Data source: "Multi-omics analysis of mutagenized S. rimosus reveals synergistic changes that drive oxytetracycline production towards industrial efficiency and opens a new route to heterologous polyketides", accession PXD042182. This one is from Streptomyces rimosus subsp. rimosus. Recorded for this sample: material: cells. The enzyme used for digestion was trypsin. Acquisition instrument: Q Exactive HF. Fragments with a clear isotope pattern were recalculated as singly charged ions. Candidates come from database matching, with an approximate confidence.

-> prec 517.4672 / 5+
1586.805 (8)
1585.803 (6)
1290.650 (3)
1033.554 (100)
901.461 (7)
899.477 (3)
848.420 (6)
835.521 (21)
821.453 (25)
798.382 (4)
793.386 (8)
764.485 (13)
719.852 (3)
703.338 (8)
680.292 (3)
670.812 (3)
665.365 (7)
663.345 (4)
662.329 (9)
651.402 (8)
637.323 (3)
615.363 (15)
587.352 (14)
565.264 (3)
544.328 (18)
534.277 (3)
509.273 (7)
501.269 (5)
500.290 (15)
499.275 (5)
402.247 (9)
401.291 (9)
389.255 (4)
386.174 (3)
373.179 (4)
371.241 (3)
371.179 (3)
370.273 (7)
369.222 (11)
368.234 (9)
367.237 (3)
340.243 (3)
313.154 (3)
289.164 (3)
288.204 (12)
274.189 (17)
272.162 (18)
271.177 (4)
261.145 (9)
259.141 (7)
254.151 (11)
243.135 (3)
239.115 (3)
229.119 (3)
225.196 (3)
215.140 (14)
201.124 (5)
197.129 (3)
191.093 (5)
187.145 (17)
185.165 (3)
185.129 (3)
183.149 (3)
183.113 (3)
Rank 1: VVHEHLADWLDRNPNEAADIIR (prob. 60%); something unlisted (prob. 40%)
Measured neutral mass: 2582.300 Da
Ion assignments: y5 = 587.352, y2 = 288.204, y3 = 401.291, b13^2 = 793.386, b13 iso1 = 1586.805, b8 = 901.461, b13 = 1585.803, y2-NH3 = 271.177